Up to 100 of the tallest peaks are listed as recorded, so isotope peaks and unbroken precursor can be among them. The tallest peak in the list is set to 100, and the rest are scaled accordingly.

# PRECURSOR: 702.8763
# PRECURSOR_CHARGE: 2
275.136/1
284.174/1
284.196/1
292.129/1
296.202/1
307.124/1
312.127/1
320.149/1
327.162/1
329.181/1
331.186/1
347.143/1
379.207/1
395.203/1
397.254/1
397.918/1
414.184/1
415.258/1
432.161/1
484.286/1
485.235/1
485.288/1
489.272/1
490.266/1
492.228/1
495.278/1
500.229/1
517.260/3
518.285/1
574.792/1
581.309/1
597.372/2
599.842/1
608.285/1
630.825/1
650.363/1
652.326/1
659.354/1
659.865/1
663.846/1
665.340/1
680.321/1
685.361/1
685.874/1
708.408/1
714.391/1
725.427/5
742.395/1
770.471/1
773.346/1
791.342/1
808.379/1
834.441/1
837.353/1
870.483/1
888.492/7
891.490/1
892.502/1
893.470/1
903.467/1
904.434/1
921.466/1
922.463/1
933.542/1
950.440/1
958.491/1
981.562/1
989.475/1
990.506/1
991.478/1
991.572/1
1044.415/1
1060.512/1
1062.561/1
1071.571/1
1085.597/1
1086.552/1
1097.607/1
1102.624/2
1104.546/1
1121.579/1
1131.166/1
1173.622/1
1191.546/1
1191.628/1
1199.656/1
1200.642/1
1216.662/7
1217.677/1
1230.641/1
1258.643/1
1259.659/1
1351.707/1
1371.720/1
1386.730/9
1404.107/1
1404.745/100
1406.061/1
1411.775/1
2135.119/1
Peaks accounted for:
- 275.14: a3
- 284.17: y2
- 329.18: internal-QLS
- 397.25: y3
- 484.29: y4
- 500.23: b4-NH3
- 517.26: b4
- 597.37: y5
- 652.33: a5
- 659.35: y10 2+
- 680.32: b5
- 708.41: y6-NH3
- 725.43: y6
- 808.38: b6
- 870.48: y7-H2O
- 888.49: y7
- 893.47: a7
- 904.43: b7-NH3
- 921.47: b7
- 991.48: b8-NH3
- 1085.60: y8-NH3
- 1102.62: y8
- 1104.55: b9-NH3
- 1121.58: b9
- 1216.66: y9
- 1230.64: a10
- 1258.64: b10
- 1404.75: p
Candidates, best first:
- STNK[+86.0368]YQLSIHK, probable, 90%
Elemental formula: C62H101N17O20 | Cleavages seen: 10 of 10 | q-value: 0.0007 | Protein match: Sodium/potassium-transporting ATPase subunit alpha-1 (Atp1a1, Q8VDN2) | Protein positions: 484-494 | Observed mass: 1403.738 Da | Cleavage: one end was not made by the enzyme

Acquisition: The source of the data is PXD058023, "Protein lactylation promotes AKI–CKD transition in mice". The specimen is from Mus musculus. Conditions of this sample: material: kidney. Proteolysis: trypsin. Instrument: timsTOF Pro. These are deconvoluted peaks, so an ion of higher charge, the precursor included, can appear at its 1+ m/z.